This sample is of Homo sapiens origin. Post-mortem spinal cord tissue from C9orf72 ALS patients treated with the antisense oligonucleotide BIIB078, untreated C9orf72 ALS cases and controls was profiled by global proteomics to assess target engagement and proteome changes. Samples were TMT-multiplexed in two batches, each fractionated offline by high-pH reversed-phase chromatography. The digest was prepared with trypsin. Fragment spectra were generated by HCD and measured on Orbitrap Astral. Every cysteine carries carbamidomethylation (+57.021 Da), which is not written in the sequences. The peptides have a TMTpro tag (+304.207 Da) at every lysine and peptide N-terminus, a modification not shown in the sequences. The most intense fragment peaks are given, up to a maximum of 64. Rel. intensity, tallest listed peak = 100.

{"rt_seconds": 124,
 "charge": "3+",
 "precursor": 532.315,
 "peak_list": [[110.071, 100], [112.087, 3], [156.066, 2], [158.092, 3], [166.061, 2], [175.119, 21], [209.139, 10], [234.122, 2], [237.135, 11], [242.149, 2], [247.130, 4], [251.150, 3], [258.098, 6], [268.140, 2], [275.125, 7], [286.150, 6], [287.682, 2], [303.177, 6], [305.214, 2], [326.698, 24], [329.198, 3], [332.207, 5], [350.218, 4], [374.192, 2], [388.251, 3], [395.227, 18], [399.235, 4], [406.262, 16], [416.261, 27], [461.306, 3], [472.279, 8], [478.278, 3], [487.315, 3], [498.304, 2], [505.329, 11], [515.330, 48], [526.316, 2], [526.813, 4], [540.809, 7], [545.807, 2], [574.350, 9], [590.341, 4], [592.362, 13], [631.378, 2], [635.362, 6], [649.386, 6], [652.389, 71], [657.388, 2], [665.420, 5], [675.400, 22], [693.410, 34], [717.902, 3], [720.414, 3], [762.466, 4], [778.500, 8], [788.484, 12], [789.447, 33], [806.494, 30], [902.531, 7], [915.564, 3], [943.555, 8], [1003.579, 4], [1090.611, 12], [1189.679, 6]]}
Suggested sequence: TVSTLHHVLQR, near certain, 99%
Elemental formula: C64[13C]7H120N20[15N]2O19
Matched intensity: 91%
Organism: Homo sapiens
Observed mass: 1593.923 Da
Ion assignments:
H immonium: 110.071
R-NH3 immonium: 112.087
y1-NH3: 158.092
y1: 175.119
int(HV-CO): 209.139
int(HV): 237.135
int(LQ): 242.149
int(HH-CO): 247.130
int(LH): 251.150
int(HH): 275.125
y2-NH3: 286.150
y2: 303.177
intact tag: 305.214
y5++: 326.698
int(HVL): 350.218
int(HHV): 374.192
y6++: 395.227
y3-NH3: 399.235
b1: 406.262
y3: 416.261
b6++: 472.279
int(HVLQ): 478.278
b2-H2O: 487.315
y4-NH3: 498.304
b2: 505.329
y4: 515.330
prec-H2O+++: 526.316
b7++: 540.809
y9++: 545.807
b3-H2O: 574.350
b8++: 590.341
b3: 592.362
y5-NH3: 635.362
y5: 652.389
b4-H2O: 675.400
b4: 693.410
a5: 778.500
b5-H2O: 788.484
y6: 789.447
b5: 806.494
y7: 902.531
a6: 915.564
b6: 943.555
y8: 1003.579
y9: 1090.611
y10: 1189.679